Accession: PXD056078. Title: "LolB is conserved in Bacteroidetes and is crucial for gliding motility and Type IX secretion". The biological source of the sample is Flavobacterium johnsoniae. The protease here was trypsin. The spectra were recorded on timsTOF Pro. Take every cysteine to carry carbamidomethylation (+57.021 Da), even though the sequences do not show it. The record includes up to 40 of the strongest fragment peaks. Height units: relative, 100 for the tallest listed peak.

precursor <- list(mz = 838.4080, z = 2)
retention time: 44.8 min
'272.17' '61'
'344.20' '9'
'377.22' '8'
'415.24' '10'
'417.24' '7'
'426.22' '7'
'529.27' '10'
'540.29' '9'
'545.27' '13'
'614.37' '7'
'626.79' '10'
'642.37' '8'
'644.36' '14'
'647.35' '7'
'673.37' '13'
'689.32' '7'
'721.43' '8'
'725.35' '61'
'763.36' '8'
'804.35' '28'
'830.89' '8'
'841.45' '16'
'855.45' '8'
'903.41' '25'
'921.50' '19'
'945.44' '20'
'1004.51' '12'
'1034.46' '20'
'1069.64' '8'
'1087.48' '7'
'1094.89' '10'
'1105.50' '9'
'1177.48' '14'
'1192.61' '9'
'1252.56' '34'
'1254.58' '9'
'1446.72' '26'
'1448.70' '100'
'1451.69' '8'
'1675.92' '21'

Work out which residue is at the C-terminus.
It is arginine (R).

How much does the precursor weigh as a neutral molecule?
Applying (m/z − 1.00728) × 2 yields 1674.801 Da.

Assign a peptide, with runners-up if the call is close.
NIPVFAMVDTNSDPR
Conf.: very high

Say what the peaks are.
y2: 272.17
int(PVF): 344.20
int(PVFA): 415.24
a6: 614.37
y11^2: 626.79
b6: 642.37
y6: 689.32
y7: 804.35
b8-NH3: 855.45
y8: 903.41
y9: 1034.46
y10-H2O: 1087.48
y10: 1105.50
y11: 1252.56
y13: 1448.70

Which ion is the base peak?
m/z 1448.70 is due to y13, that is, the last 13 residues (PVFAMVDTNSDPR), charge 1+.

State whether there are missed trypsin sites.
No, none.